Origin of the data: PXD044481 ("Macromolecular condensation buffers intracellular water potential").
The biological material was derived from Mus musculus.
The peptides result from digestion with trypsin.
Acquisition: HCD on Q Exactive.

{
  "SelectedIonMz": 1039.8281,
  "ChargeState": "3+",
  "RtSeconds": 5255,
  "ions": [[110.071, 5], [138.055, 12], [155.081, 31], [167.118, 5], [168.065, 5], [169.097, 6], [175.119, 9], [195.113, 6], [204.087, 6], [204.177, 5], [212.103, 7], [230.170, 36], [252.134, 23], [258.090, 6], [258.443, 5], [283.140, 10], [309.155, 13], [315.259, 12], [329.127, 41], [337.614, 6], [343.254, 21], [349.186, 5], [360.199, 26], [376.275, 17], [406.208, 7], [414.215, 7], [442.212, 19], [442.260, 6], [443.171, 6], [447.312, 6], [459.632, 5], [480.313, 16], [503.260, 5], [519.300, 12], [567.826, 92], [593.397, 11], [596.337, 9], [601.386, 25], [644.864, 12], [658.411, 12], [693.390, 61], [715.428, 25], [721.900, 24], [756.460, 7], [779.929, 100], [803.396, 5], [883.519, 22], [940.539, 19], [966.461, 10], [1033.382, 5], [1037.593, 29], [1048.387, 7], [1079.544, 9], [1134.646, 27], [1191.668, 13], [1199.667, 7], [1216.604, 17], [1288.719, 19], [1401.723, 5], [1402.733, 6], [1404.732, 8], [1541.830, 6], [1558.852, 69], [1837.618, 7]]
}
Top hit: C(+57.02)PALPNAC(+57.02)TC(+57.02)TQDSVGPPGPPGPAGGPGAK(+229.16)
Probability correct: 99%
Mods: carbamidomethylation on C1, carbamidomethylation on C8, carbamidomethylation on C10 and a TMT 6/10/11-plex tag on K30
Elemental formula: C128[13C]4H210N37[15N]O43S3
Monoisotopic mass: 3116.4681 Da
Precursor mass error: -1.8 ppm
Matched intensity: 62%
Bonds covered: 16 of 29
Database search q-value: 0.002
Protein: Collagen alpha-1(XII) chain (Col12a1, Q60847)
Location: 2734-2763
Order not shown by the fragments: C1-P2, P5-V15, P23-A24, P27-G28
Ion assignments:
ion	m/z
y11^2	567.826
y14^2	693.390
b3	329.127
tag ion	230.170
int(GP)	155.081
y10	1037.593
y11	1134.646
y4	601.386
y6	715.428
y15^2	721.900
int(GPP)	252.134
y8	883.519
y13	1288.719
y9	940.539
b4	442.212
y1	376.275
y12	1191.668
int(GPPG)	309.155
y5	658.411
y10^2	519.300
y13^2	644.864
int(PNA)	283.140
y12^2	596.337
a4	414.215
int(PGPPG)	406.208
int(PN)	212.103
int(PP)	195.113
b2	258.090
y8^2	442.260
int(PNAC(+57.02))	443.171
int(PA)	169.097
y2	447.312
int(PPGPPG)	503.260
int(PPGP)	349.186
int(PP-28)	167.118